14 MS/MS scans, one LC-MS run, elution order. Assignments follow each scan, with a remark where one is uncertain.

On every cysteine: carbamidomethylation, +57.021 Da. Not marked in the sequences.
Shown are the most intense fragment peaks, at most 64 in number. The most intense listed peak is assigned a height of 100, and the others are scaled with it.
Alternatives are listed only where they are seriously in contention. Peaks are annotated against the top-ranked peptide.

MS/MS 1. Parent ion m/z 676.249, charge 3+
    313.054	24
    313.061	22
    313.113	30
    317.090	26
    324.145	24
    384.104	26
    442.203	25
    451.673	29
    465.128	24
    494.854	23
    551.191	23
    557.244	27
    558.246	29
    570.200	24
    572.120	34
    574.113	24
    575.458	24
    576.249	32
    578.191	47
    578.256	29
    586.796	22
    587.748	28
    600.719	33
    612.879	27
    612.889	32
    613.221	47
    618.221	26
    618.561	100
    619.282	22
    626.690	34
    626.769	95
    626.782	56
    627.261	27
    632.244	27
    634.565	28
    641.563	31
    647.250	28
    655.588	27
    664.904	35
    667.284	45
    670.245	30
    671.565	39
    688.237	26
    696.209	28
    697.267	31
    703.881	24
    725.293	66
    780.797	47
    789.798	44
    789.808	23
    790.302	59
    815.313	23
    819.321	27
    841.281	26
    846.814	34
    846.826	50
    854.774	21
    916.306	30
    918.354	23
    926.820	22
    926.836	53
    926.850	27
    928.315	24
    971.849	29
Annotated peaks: 632.244 y10++, 789.798 y13++, 846.814 y14++, 926.836 y15++, 618.221 y15+++, 578.191 b5+, 926.820 b16++, 780.797 y13-H2O++, 317.090 b3-H2O+, 670.245 precursor-H2O+++, 790.302 y13++ iso1
Putative peptide: SSCNEGESSSTSY[+79.9663]MHQR
ID confidence: 0.85
Theoretical neutral mass: 2025.7194 Da

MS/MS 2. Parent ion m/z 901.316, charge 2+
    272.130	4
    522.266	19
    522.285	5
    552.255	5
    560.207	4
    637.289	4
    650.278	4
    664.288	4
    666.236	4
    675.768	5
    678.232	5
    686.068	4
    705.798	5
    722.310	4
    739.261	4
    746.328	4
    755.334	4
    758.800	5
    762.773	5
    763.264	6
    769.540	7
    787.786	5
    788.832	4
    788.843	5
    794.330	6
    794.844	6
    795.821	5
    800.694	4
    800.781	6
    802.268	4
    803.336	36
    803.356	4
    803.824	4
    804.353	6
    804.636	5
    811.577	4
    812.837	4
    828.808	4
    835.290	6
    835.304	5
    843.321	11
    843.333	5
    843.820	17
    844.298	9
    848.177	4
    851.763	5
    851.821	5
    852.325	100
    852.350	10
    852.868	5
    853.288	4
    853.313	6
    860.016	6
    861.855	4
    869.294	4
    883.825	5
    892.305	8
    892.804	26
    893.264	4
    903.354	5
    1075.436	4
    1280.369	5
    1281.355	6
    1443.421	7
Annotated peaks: 522.266 y4+, 637.289 y5+, 1075.436 y8+, 560.207 b5+, 1280.369 b10+, 1443.421 b11+, 835.290 y13-NH3++, 852.325 precursor-H3PO4++, 892.305 precursor-H2O++, 892.804 precursor-NH3++
Putative peptide: DYGHSS[+79.9663]S[+79.9663]RDDYPSR
ID confidence: 0.45
Alternatives: DY[+79.9663]GHSSS[+79.9663]RDDYPSR 0.15; DY[+79.9663]GHS[+79.9663]SSRDDYPSR 0.10; DY[+79.9663]GHSS[+79.9663]SRDDYPSR 0.10
The fragments leave the site open.

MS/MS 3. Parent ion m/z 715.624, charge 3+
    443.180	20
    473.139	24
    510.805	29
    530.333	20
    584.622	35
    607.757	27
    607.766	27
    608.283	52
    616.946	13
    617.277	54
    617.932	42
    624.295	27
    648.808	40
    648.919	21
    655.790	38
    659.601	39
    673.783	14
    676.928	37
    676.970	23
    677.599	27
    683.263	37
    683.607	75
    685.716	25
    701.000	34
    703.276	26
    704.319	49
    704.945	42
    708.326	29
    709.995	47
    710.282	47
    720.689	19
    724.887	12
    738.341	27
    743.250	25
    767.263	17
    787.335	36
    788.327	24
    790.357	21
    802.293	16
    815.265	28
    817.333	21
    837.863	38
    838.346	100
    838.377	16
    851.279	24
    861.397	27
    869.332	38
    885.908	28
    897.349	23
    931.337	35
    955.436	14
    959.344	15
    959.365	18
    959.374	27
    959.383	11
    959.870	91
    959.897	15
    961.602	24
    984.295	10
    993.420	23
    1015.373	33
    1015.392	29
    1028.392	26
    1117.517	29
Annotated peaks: 817.333 y5+, 607.757 y8++, 787.335 y11++, 837.863 y12++, 959.365 y13++, 802.293 b6+, 931.337 b7+, 1028.392 b8+
Putative peptide: VQY[+79.9663]TETEPYHNY[+79.9663]RER
ID confidence: 0.60
Alternatives: VQY[+79.9663]TETEPY[+79.9663]HNYRER 0.30
The fragments leave the site open.

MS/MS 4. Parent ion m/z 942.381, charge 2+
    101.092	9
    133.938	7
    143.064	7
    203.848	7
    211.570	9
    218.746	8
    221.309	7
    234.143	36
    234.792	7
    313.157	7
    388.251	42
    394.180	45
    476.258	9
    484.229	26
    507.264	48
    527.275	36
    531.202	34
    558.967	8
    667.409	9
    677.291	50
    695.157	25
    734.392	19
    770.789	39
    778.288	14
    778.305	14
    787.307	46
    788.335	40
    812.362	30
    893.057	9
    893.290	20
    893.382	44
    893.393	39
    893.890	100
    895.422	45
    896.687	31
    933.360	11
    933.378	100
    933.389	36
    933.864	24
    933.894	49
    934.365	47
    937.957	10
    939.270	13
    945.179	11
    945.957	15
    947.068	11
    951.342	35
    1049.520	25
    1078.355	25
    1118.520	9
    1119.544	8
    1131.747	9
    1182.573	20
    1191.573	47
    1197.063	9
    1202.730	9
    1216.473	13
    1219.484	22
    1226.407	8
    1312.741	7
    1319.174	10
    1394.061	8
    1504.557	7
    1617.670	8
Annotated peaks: 234.143 y2+, 394.180 y3+, 507.264 y4+, 734.392 y6+, 1049.520 y9+, 1216.473 y10+, 677.291 y11++, 531.202 b5+, 1118.520 y10-H3PO4+, 893.393 precursor-H3PO4++, 933.378 precursor-H2O++, 933.864 precursor-NH3++, 934.365 precursor-NH3++ iso1
Putative peptide: EEQSGHS[+79.9663]GEEVQLCSK
ID confidence: 0.80
Alternatives: EEQS[+79.9663]GHSGEEVQLCSK 0.10
The fragments leave the site open.

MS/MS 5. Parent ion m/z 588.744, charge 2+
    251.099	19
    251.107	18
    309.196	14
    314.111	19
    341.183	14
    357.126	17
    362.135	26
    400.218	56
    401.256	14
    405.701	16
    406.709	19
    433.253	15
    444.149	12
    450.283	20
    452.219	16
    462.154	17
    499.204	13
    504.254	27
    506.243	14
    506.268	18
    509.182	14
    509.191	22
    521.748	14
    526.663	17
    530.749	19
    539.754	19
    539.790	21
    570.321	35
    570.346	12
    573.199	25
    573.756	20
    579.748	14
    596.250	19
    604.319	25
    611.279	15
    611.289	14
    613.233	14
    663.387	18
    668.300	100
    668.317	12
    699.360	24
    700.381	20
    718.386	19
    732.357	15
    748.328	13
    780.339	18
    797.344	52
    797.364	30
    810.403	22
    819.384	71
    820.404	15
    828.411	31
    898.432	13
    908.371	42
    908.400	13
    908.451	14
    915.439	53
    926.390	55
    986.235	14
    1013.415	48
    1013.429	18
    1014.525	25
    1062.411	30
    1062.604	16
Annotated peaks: 611.279 y5+, 668.300 y6+, 797.344 y7+, 926.390 y8+, 1013.415 y9+, 251.099 b2+, 509.191 b4+, 400.218 y4-H3PO4+, 570.321 y6-H3PO4+, 699.360 y7-H3PO4+, 828.411 y8-H3PO4+, 908.371 y8-H2O+, 915.439 y9-H3PO4+, 362.135 b3-H2O+, 539.754 precursor-H3PO4++
Putative peptide: YSEEGLS[+79.9663]PSK
ID confidence: 0.50
Alternatives: YSEEGLSPS[+79.9663]K 0.50
The fragments leave the site open.

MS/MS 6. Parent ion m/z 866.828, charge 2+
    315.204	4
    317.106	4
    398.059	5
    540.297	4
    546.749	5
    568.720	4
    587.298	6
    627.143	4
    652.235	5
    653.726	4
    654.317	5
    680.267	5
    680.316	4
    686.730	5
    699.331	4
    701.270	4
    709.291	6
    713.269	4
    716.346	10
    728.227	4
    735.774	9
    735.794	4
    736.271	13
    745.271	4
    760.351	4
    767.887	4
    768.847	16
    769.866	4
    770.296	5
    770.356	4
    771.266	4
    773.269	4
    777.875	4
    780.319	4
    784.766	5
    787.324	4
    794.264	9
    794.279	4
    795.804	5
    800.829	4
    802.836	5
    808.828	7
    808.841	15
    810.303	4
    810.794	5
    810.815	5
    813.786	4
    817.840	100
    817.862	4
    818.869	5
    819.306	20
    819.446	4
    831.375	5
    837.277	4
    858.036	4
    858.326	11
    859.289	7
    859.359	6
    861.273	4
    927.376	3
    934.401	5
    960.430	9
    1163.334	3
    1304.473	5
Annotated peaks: 315.204 y3+, 654.317 y6+, 934.401 y8+, 652.235 y11++, 317.106 b4+, 701.270 b8-H3PO4+, 784.766 b15-H2O++, 817.840 precursor-H3PO4++, 858.326 precursor-NH3++
Putative peptide: GSGDIS[+79.9663]SDS[+79.9663]IDHSPAK
ID confidence: 0.25
Alternatives: GSGDIS[+79.9663]SDSIDHS[+79.9663]PAK 0.20; GSGDISS[+79.9663]DS[+79.9663]IDHSPAK 0.20; GSGDISS[+79.9663]DSIDHS[+79.9663]PAK 0.20
The fragments leave the site open.

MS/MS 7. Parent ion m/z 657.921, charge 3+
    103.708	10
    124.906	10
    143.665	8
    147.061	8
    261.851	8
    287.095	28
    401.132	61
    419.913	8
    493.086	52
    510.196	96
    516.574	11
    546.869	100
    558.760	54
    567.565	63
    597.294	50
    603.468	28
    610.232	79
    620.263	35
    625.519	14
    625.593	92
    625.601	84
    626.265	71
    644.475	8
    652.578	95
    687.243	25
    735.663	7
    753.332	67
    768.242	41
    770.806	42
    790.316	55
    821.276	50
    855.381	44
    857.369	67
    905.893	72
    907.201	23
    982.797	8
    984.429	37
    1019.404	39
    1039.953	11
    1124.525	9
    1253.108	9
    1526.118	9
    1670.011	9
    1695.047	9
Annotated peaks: 597.294 y5+, 855.381 y7+, 984.429 y8+, 821.276 b13++, 770.806 y13-H3PO4++, 1019.404 b9-H3PO4+
Putative peptide: YGLQDS[+79.9663]DEEEEEHPSK
ID confidence: 0.50
Alternatives: Y[+79.9663]GLQDSDEEEEEHPSK 0.35
The fragments leave the site open.

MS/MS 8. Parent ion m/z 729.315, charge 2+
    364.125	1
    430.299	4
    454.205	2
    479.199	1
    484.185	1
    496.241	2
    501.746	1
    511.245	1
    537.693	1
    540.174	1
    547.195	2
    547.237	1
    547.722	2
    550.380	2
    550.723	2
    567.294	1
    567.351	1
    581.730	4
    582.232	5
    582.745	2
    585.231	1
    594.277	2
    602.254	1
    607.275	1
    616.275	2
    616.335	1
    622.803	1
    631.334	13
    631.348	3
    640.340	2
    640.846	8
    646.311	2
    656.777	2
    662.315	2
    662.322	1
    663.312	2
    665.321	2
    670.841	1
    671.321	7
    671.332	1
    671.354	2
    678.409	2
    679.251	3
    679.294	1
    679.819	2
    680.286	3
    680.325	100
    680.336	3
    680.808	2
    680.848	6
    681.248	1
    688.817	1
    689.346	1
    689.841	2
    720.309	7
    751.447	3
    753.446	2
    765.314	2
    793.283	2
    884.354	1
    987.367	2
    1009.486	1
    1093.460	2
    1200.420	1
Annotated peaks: 430.299 y4+, 567.351 y5+, 751.447 y7+, 540.174 b4+, 793.283 b7-H3PO4+, 987.367 b9-H3PO4+, 550.723 b10-H3PO4++, 607.275 b11-H3PO4++, 680.325 precursor-H3PO4++, 720.309 precursor-H2O++
Putative peptide: S[+79.9663]RESS[+79.9663]PSHGLLK
ID confidence: 0.65
Alternatives: SRES[+79.9663]S[+79.9663]PSHGLLK 0.20; S[+79.9663]RES[+79.9663]SPSHGLLK 0.05
The fragments leave the site open.

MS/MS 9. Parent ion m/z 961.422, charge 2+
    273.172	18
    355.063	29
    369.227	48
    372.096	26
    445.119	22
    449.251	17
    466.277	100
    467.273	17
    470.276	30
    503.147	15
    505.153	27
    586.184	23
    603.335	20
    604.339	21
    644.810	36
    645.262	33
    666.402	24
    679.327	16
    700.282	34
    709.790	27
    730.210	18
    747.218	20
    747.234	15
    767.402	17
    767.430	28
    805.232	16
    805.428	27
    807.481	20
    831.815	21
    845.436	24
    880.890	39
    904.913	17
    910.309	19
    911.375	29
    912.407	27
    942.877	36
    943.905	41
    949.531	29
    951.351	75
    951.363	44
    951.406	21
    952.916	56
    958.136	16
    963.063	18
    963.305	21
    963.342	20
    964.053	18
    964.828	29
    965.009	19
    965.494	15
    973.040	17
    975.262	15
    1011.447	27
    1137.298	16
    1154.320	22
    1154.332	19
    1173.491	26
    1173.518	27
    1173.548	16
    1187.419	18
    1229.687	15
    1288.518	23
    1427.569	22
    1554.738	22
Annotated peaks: 369.227 y3+, 470.276 y4+, 666.402 y6+, 952.916 precursor-NH3++
Putative peptide: YQY[+79.9663]GGLNS[+79.9663]GRPVTPPR
ID confidence: 0.30
Alternatives: Y[+79.9663]QY[+79.9663]GGLNSGRPVTPPR 0.15; Y[+79.9663]QYGGLNS[+79.9663]GRPVTPPR 0.10
The fragments leave the site open.

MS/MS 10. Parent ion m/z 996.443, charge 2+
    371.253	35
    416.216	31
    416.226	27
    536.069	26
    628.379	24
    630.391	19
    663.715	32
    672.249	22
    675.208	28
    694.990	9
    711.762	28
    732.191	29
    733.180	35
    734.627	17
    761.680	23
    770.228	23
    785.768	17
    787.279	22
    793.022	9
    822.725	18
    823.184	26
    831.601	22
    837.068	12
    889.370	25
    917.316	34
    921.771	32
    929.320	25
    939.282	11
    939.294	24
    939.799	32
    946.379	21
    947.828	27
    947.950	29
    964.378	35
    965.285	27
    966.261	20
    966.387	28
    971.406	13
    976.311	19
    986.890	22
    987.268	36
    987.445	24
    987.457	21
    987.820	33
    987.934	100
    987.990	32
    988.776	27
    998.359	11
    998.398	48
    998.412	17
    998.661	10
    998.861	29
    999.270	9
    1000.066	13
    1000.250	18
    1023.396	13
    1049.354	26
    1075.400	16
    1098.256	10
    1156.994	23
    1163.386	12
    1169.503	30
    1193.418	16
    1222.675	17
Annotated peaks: 628.379 y6+, 1222.675 y11+, 770.228 b7+, 1023.396 b9+, 672.249 b7-H3PO4+, 987.445 precursor-H2O++, 987.934 precursor-NH3++
Putative peptide: ETEGADS[+79.9663]PRPEDSGIVPR
ID confidence: 0.55

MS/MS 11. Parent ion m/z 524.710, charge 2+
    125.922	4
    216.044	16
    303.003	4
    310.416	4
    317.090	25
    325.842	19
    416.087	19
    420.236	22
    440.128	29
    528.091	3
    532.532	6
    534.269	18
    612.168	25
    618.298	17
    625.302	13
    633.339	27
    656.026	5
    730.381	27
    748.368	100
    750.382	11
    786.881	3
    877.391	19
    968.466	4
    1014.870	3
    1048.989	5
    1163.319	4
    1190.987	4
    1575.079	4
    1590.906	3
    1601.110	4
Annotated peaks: 534.269 y4+, 633.339 y5+, 748.368 y6+, 416.087 b3+, 612.168 b5-H2O+, 216.044 Y(ph) immonium
Putative peptide: GY[+79.9663]DVDFPR
ID confidence: 0.90
Theoretical neutral mass: 1047.4063 Da
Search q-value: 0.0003

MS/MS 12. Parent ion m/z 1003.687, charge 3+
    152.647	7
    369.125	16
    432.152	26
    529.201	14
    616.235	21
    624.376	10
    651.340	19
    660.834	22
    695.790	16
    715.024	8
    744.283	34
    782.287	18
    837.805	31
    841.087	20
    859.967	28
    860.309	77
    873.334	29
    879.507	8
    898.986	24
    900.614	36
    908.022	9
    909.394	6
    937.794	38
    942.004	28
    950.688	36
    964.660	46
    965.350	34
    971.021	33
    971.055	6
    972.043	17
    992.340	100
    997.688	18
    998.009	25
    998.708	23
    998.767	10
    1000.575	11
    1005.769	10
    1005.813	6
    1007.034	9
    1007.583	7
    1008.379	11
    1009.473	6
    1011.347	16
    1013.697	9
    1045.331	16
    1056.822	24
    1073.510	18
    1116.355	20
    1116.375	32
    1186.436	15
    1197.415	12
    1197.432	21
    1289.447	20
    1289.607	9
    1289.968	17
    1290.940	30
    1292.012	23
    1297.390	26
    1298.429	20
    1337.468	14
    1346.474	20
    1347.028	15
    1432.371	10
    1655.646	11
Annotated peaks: 651.340 y5+, 695.790 y11++, 1197.415 y18++, 1289.447 y20++, 1346.474 y21++, 432.152 b4+, 529.201 b5+, 616.235 b6+, 1337.468 y21-H2O++, 971.021 precursor-H3PO4+++, 997.688 precursor-H2O+++, 998.009 precursor-NH3+++
Putative peptide: EGMNPSY[+79.9663]DEY[+79.9663]ADSDEDQHDAYLER
ID confidence: 0.75
Alternatives: EGMNPSY[+79.9663]DEYADS[+79.9663]DEDQHDAYLER 0.05
The fragments leave the site open.

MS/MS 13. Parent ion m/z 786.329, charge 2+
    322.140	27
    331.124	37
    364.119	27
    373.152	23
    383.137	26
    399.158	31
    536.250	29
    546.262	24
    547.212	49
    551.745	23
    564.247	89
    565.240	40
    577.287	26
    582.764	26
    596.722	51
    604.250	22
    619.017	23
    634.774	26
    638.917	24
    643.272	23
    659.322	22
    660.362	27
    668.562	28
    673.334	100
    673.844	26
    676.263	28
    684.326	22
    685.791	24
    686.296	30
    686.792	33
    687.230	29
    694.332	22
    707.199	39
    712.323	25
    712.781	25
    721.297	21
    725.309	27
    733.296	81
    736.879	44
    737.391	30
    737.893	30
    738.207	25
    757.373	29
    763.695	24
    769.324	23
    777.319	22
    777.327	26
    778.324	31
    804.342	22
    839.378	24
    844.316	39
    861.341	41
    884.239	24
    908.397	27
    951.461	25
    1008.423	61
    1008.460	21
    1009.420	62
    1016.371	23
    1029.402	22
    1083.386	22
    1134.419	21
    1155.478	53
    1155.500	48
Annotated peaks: 733.296 y5+, 861.341 y6+, 1008.423 y7+, 1155.478 y8+, 685.791 y10++, 564.247 b5+, 839.378 b7+, 844.316 y6-NH3+, 399.158 b4-H2O+, 547.212 b5-NH3+, 908.397 b8-H2O+, 536.250 a5+, 777.327 precursor-H2O++, 686.296 y10++ iso1, 686.792 y10++ iso2, 1009.420 y7+ iso1
Putative peptide: NSSQFFQSY[+79.9663]VER
ID confidence: 0.90
Theoretical neutral mass: 1570.6453 Da

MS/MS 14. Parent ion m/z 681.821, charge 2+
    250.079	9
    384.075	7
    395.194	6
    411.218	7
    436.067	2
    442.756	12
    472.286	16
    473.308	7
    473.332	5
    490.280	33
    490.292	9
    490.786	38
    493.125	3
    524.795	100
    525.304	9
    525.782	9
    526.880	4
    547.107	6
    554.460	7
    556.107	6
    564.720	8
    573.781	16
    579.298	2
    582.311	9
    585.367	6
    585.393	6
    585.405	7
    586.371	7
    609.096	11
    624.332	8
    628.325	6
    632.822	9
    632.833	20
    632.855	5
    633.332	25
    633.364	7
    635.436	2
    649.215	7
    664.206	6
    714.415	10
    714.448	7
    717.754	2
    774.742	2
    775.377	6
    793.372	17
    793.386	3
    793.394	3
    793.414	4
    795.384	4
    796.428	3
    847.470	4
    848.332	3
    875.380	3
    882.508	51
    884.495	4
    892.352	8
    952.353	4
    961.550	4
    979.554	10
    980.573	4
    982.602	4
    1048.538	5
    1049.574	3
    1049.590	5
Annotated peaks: 472.286 y4+, 585.367 y5+, 714.415 y6+, 882.508 y8+, 979.554 y9+, 490.280 y9++, 573.781 y10++, 384.075 b3+, 649.215 b6+, 961.550 y9-H2O+, 524.795 y10-H3PO4++, 793.372 b8-H3PO4+, 632.833 precursor-H3PO4++, 395.194 internal-PPAE, 490.786 y9++ iso1, 633.332 precursor-H3PO4++ iso1
Putative peptide: SES[+79.9663]PPAELPSLR
ID confidence: 0.98
Theoretical neutral mass: 1361.6228 Da

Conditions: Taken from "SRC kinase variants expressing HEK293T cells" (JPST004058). The sample is from Homo sapiens. The sample: strain: HEK293T; material: cell lysate; extract: TiO2 phosphopeptide enrichment. Protease for the digest: trypsin.